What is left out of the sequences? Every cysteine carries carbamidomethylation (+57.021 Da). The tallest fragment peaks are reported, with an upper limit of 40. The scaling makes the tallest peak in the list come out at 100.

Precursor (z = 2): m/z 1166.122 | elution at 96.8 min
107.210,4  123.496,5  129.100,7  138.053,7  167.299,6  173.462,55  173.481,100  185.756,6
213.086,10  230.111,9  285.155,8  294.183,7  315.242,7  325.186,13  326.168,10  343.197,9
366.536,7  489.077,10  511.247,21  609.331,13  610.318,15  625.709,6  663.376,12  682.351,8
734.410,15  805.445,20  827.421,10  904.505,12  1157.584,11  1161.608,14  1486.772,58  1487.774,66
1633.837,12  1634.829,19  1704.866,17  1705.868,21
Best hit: QTLQGVAFPLDGEAVAALQQFK, probability 90%
Modified residues: none | Elemental formula: C106H167N27O32 | Bond coverage: 10 of 21 | Neutral mass: 2330.229 Da | Residues the ladder does not order: Q1-T2, Q4-V6, P9-D11, G12-A14, L18-K22
Peak identities: 1487.774 is y14 isotope, 1486.772 is y14, 511.247 is b5-NH3, 1705.868 is y16 isotope, 805.445 is y7, 1634.829 is y15 isotope, 1704.866 is y16, 610.318 is b6-NH3, 734.410 is y6, 1161.608 is y11, 609.331 is b6-H2O, 325.186 is b3-H2O, 1633.837 is y15, 663.376 is y5, 904.505 is y8, 1157.584 is precursor-NH3++, 213.086 is b2-NH3, 326.168 is b3-NH3, 827.421 is b8-H2O, 230.111 is b2, 343.197 is b3, 129.100 is y1-H2O

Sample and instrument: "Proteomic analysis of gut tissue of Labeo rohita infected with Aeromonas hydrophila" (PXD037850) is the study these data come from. Species of origin: Labeo rohita. Recorded for this sample: material: intestine tissue; treatment: vehicle (PBS injection); time: 48 hours post infection. The peptides result from digestion with trypsin. The mass spectrometer used was Orbitrap Fusion, with HCD as the fragmentation method.